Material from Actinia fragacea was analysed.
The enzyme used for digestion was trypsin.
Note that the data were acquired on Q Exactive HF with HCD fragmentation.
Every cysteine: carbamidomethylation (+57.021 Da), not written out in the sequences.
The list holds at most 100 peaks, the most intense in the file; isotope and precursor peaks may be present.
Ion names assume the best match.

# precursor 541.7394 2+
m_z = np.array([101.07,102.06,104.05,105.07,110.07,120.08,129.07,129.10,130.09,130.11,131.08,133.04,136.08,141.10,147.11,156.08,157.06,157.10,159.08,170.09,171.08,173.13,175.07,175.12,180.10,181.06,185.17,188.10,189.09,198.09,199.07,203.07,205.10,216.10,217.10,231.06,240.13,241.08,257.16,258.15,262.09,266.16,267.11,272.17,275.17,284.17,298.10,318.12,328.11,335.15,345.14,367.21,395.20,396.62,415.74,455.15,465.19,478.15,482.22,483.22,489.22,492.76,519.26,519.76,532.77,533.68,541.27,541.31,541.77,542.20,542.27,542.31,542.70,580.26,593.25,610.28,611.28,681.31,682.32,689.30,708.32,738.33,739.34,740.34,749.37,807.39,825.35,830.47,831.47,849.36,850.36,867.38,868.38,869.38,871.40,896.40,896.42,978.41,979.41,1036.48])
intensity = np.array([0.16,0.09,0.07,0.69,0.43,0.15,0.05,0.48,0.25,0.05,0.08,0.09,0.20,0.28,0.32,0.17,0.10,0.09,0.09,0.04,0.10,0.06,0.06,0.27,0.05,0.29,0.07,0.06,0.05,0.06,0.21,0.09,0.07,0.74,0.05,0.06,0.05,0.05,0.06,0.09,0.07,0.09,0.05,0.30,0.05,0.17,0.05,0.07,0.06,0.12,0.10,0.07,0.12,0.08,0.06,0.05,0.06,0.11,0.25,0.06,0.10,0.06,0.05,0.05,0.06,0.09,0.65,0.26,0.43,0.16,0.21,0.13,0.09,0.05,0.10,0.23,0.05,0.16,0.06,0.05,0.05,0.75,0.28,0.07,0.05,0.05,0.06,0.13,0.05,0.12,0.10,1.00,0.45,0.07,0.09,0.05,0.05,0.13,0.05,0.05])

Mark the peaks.
m/z 175.12: y1
m/z 335.15: y2
m/z 482.22: y3
m/z 610.28: y4
m/z 681.31: y5
m/z 738.33: y6
m/z 867.38: y7
m/z 216.10: b2
m/z 345.14: b3
m/z 318.12: y2-NH3
m/z 465.19: y3-NH3
m/z 593.25: y4-NH3
m/z 849.36: y7-H2O
m/z 978.41: y8-NH3
m/z 489.22: y8-H2O++
m/z 198.09: b2-H2O
m/z 199.07: b2-NH3
m/z 328.11: b3-NH3
m/z 188.10: a2
m/z 101.07: Imm-Q
m/z 102.06: Imm-E
m/z 120.08: Imm-F
m/z 133.04: Imm-C(cam)
m/z 217.10: b2 isotope
m/z 483.22: y3 isotope
m/z 611.28: y4 isotope
m/z 682.32: y5 isotope
m/z 739.34: y6 isotope
m/z 740.34: y6 2nd isotope
m/z 850.36: y7-H2O isotope
m/z 868.38: y7 isotope
m/z 869.38: y7 2nd isotope
m/z 979.41: y8-NH3 isotope

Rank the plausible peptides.
SQEGAQFCR
Match probability: 0.99
Other candidates: nothing close